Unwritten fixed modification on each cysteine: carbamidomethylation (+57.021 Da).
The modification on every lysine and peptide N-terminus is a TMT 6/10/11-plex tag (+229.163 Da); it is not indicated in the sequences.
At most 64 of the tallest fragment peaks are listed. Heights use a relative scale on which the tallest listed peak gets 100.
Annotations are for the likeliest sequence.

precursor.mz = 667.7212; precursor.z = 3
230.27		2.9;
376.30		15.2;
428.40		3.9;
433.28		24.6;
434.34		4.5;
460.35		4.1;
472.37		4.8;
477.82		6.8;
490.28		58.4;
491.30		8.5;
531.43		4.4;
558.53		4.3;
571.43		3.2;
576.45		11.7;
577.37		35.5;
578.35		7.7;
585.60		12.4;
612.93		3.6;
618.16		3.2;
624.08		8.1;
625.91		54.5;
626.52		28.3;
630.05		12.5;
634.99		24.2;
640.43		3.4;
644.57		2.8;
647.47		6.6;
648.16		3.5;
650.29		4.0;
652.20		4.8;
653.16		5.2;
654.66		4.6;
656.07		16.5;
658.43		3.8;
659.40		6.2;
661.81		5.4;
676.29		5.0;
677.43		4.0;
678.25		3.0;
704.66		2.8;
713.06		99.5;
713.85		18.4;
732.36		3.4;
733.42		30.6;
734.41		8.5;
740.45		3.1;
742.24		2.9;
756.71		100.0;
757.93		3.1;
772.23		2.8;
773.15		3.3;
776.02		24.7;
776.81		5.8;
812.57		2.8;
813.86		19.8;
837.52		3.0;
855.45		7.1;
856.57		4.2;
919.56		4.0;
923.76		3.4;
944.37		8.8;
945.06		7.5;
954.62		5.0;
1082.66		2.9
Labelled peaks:
y_1 +K	376.30
y_2 +G	433.28
y_3 +G	490.28
y_4 +S	577.37
y_6 +GV	733.42
y_8 +SV	919.56
b_6	855.45
b_7 +V	954.62
b_8 +Q	1082.66
b_9(2+) +S	585.60
b_10(2+) +V	634.99
b_12(2+) +GV	713.06
b_13(2+) +S	756.71
b_15(2+) +GG	813.86
y_5-H2O	658.43
y_5-NH3	659.40
b_9-H2O(2+)	576.45
b_10-H2O(2+)	625.91
b_14-H2O(2+)	776.02
y_2 isotope	434.34
y_3 isotope	491.30
y_4 isotope	578.35
y_6 isotope	734.41
b_6 isotope	856.57
Best candidate: VMPNAIVQSVGVSGGK (0.99)
Modifications: only the fixed ones; Molecular formula: C82[13C]8H155N21[15N]2O25S; Monoisotopic mass: 2000.1494 Da; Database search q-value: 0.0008; Protein: Apoptosis-inducing factor 1, mitochondrial (Aifm1, Q9JM53); Residues: 362-377; Protein's organism: Rattus norvegicus; Measured neutral mass: 2000.142 Da; Residues the ladder does not order: V1-I6, G11-V12

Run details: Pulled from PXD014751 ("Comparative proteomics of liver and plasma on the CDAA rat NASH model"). The origin of the sample is Rattus norvegicus. Sample conditions: strain: Han Wistar (RjHan:WI); time: 12 weeks on diet; diet: CDAA and CSAA animals mixed in one TMT plex. Protein cleavage by trypsin. The peptide ions were fragmented by CID; the mass spectrometer was Orbitrap Fusion Lumos. Fragment tolerance: 0.5 m/z.